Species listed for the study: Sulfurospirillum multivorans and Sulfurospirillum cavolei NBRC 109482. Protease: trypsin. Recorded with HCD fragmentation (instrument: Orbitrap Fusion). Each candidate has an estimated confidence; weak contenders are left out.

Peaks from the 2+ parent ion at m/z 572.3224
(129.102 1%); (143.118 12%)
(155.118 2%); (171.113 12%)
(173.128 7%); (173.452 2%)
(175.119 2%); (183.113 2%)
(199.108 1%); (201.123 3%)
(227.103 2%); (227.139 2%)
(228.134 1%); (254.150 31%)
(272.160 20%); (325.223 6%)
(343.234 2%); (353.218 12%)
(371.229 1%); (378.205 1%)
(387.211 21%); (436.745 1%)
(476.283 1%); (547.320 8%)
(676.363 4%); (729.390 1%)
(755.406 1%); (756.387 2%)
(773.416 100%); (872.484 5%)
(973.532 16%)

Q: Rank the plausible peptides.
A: AVTVPEATTVR
Match confidence: firm

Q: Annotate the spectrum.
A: 143.118 [a2], 171.113 [b2], 173.128 [internal-VT-CO], 175.119 [y1], 183.113 [internal-VT-H2O], 199.108 [internal-PE-CO], 201.123 [internal-VT], 227.103 [internal-PE], 254.150 [b3-H2O], 272.160 [b3], 343.234 [a4], 353.218 [b4-H2O], 371.229 [b4], 378.205 [y7-H2O²⁺], 387.211 [y7²⁺], 436.745 [y8²⁺], 476.283 [y4], 547.320 [y5], 676.363 [y6], 755.406 [y7-H2O], 756.387 [y7-NH3], 773.416 [y7], 872.484 [y8], 973.532 [y9]

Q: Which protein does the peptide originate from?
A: Isocitrate dehydrogenase [NADP] (icd, A0AA86ANI6, Sulfurospirillum multivorans), residues 189 to 199.

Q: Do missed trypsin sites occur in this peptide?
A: There are none.

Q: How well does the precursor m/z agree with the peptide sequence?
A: Calculated m/z: 572.3220; error: +0.6 ppm.

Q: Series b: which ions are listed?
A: b2, b3 and b4.